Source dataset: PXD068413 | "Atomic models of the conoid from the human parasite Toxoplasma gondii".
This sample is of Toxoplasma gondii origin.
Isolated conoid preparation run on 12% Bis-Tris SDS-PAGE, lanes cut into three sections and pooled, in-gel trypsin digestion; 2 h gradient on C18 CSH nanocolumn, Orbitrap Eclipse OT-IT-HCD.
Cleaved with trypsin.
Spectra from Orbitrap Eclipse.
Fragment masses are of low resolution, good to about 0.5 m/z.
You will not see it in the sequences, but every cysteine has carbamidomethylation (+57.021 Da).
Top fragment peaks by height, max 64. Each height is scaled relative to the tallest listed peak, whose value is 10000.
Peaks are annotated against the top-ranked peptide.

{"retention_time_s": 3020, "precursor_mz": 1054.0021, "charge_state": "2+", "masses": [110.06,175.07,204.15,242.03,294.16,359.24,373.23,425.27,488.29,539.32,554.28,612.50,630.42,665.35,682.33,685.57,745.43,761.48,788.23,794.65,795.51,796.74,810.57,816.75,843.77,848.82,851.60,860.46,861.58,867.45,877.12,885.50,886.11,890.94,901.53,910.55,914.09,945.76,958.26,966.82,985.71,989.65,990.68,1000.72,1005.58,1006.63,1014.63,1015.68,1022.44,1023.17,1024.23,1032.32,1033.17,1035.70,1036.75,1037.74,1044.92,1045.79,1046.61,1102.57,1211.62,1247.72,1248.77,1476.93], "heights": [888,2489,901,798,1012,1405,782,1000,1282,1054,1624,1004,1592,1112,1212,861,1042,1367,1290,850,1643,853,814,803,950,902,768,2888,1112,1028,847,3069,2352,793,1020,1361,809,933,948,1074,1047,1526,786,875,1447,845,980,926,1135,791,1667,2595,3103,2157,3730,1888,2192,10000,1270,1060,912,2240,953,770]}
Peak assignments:
175.07: y1 +R
359.24: y3 +AL
488.29: y4 +E
1005.58: y8
1247.72: y10 +LE
1476.93: y12 +ND
885.50: y14^2 +HR
985.71: y16^2 +AE
745.43: b6
860.46: b7 +D
1102.57: b9 +LE
810.57: b13^2
910.55: b15^2 +EA
1044.92: p-H2O^2
861.58: b7+i
1006.63: y8+i
1248.77: y10+i
Candidate: HAEHRNDLETTWEEALR
Chance of being right: 0.99
Alternatives: none in contention
Modifications: none | Precursor mass error: +0.8 ppm | Explained intensity: 28% | Cleavages seen: 10 of 16 | Protein match: Uncharacterized protein (TGME49_282180, A0A125YV77) | Position in protein: 179-195 | Taxon: Toxoplasma gondii | Neutral mass: 2105.990 Da | Order not fixed by the main ion series: A2-E3, H4-R5, L8-E9, T10-E13